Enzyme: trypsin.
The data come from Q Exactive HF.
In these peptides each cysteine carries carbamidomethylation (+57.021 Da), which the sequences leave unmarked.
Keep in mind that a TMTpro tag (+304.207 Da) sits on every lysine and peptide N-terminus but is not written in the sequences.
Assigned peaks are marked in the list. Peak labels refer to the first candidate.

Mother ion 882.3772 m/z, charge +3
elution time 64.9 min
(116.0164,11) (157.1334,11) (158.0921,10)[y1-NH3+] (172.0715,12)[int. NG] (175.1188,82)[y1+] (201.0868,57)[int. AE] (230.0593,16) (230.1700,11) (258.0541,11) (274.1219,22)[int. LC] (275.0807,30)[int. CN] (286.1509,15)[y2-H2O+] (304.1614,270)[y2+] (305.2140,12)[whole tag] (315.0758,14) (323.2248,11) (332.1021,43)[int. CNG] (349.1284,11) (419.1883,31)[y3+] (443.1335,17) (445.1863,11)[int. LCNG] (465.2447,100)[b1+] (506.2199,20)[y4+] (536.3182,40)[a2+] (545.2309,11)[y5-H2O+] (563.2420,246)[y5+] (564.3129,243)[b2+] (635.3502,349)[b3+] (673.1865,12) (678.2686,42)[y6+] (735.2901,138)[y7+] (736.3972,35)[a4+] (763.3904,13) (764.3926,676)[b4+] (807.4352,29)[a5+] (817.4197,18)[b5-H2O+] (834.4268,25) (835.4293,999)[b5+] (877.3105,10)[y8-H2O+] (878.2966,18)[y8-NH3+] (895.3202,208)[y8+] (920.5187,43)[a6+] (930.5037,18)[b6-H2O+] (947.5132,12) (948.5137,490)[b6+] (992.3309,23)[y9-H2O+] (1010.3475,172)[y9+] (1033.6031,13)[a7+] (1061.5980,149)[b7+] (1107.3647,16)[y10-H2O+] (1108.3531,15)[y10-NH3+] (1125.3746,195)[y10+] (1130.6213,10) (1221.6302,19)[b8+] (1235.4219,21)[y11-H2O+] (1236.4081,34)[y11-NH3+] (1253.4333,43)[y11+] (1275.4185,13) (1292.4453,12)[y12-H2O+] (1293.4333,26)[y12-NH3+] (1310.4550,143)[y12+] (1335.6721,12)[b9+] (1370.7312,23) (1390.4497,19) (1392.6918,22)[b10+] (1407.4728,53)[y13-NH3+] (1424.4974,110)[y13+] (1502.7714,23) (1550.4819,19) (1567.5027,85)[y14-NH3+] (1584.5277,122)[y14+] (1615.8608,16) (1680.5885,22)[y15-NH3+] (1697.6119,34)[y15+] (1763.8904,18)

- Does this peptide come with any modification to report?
  The answer is no.

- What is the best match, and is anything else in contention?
  1. CVAEALLCNGQDDCGDGSDER (99%)

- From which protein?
  Prolow-density lipoprotein receptor-related protein 1 (Lrp1, G3V928), residues 2918 to 2938.

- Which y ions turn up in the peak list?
  y1, y2, y3, y4, y5, y6, y7, y8, y9, y10, y11, y12, y13, y14 and y15.

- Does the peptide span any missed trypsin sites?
  No missed cleavages.

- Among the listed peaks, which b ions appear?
  b1, b2, b3, b4, b5, b6, b7, b8, b9 and b10.